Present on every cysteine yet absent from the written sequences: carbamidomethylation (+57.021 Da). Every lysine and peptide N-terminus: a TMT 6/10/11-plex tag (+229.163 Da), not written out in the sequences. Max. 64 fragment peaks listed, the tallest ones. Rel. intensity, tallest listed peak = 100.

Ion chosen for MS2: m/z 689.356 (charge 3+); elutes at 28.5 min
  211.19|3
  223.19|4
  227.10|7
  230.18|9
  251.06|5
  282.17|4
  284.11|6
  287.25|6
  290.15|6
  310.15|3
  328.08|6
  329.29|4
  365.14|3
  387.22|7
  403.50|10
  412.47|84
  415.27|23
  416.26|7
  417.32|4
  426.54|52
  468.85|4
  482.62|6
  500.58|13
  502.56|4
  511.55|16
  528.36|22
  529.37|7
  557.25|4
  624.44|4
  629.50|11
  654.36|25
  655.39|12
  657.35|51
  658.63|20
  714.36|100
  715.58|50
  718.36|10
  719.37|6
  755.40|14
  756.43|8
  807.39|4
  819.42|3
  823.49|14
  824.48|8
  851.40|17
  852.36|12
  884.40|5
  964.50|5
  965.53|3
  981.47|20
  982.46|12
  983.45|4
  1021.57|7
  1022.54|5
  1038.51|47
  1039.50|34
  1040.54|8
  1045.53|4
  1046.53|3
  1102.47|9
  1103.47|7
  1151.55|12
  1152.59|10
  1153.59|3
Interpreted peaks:
287.25,b1
290.15,y2
387.22,a2
415.27,b2
416.26,b2 isotope
426.54,b6++
511.55,b8++
528.36,b3
529.37,b3 isotope
624.44,b10++
657.35,b4
714.36,b5
718.36,y6
719.37,y6 isotope
819.42,y7
823.49,a6
851.40,b6
964.50,b7
965.53,b7 isotope
1021.57,b8
1022.54,b8 isotope
1045.53,y9
1102.47,y10
1103.47,y10 isotope
Matches: {"GQLEGHLGPETPLAM[Oxidation]DR": 0.99}
PTMs: oxidation on M15
Elemental formula: C85[13C]4H145N24[15N]O29S
Monoisotopic mass: 2065.0465 Da
Share of listed intensity explained: 43%
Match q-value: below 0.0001
Neutral mass: 2065.046 Da
Order taken from the database: P9-E10, P12-M15, D16-R17

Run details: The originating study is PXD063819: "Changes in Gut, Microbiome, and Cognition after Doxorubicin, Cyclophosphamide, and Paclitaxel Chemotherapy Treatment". The origin of the sample is Mus musculus. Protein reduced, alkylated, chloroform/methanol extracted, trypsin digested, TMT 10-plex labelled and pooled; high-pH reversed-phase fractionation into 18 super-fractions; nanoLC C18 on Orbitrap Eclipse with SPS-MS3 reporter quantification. Enzymatic digestion was performed using trypsin. Instrument | Orbitrap Eclipse. Low-resolution MS/MS; allow 0.5 m/z on fragment masses.